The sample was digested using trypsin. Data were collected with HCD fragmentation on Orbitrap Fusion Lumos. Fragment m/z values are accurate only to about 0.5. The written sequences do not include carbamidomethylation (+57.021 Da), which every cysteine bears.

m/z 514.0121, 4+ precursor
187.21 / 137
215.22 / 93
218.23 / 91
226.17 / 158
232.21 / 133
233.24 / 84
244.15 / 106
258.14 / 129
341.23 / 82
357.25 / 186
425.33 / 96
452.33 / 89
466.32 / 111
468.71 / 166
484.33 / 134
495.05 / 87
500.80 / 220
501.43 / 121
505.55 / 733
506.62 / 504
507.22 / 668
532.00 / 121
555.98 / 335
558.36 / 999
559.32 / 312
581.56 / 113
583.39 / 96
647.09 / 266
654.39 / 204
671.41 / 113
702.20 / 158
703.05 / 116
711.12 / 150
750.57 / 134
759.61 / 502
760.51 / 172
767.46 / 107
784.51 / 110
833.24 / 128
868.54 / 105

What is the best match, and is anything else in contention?
- SSTLFPQMVGHTIAVHDGR (99%)

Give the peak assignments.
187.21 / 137 ?
215.22 / 93 y(2)-NH3
218.23 / 91 ?
226.17 / 158 ?
232.21 / 133 y(2)
233.24 / 84 ?
244.15 / 106 ?
258.14 / 129 b(3)-H2O
341.23 / 82 ?
357.25 / 186 ?
425.33 / 96 ?
452.33 / 89 ?
466.32 / 111 y(4)-H2O
468.71 / 166 ?
484.33 / 134 y(4)
495.05 / 87 ?
500.80 / 220 ?
501.43 / 121 ?
505.55 / 733 ?
506.62 / 504 ?
507.22 / 668 ?
532.00 / 121 y(10)^2
555.98 / 335 y(15)^3
558.36 / 999 ?
559.32 / 312 ?
581.56 / 113 y(11)^2
583.39 / 96 y(5)
647.09 / 266 y(12)^2
654.39 / 204 y(6)
671.41 / 113 ?
702.20 / 158 ?
703.05 / 116 ?
711.12 / 150 y(13)^2
750.57 / 134 ?
759.61 / 502 y(14)^2
760.51 / 172 ?
767.46 / 107 y(7)
784.51 / 110 ?
833.24 / 128 y(15)^2
868.54 / 105 y(8)

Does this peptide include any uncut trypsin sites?
The peptide contains none.